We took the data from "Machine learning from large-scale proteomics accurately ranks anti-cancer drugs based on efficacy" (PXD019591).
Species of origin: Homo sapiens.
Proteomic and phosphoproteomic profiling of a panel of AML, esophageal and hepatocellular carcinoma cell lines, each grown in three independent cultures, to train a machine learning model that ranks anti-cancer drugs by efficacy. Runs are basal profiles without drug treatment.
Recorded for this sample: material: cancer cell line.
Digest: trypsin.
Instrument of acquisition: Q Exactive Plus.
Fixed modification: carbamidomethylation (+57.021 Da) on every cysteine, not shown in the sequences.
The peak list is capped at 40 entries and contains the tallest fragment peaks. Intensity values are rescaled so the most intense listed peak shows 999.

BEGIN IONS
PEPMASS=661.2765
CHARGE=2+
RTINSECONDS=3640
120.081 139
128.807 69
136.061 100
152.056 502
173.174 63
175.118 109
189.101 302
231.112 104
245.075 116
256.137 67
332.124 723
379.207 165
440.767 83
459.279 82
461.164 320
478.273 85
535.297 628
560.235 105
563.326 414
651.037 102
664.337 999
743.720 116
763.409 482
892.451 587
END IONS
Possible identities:
  S[+79.9663]FDEVEGVFGR, 0.99
Mods: phosphorylation on S1
Elemental formula: C55H81N14O22P
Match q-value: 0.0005
Fragment matches:
* 120.081 = immonium F
* 175.118 = y_1
* 245.075 = internal-DE
* 332.124 = b_3-H3PO4
* 379.207 = y_3
* 461.164 = b_4-H3PO4
* 478.273 = y_4
* 535.297 = y_5
* 560.235 = b_5-H3PO4
* 664.337 = y_6
* 763.409 = y_7
* 892.451 = y_8